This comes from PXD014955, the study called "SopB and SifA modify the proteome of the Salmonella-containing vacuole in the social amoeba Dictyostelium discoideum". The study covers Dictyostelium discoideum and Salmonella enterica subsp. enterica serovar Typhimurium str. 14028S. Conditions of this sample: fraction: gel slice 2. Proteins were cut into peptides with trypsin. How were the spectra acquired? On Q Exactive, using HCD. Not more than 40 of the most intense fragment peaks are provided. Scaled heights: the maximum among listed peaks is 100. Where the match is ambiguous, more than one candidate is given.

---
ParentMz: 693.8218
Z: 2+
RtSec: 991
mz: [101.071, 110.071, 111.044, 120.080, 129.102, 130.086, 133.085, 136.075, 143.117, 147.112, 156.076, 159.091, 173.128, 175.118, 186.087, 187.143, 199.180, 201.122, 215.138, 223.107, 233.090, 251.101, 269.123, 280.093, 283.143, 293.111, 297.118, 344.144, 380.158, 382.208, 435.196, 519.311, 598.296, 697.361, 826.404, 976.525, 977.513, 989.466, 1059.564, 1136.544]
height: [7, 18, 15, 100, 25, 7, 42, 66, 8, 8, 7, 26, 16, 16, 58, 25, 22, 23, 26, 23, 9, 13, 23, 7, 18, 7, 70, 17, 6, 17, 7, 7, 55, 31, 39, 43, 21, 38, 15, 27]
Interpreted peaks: 120.080 -> Imm-F | 136.075 -> Imm-Y | 175.118 -> y1 | 223.107 -> a2 | 233.090 -> b2-H2O | 251.101 -> b2 | 293.111 -> internal YE | 380.158 -> b3-H2O | 598.296 -> y4 | 697.361 -> y5 | 826.404 -> y6 | 989.466 -> y7 | 1136.544 -> y8
Top hit: YSFYEVPYYR
P(correct): 99%
Elemental formula: C69H87N13O18
Intensity explained: 43%
Bonds covered: 6 of 9
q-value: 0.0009
Taxon: Dictyostelium discoideum
Measured neutral mass: 1385.629 Da
Order taken from the database: Y1-S2, P7-Y9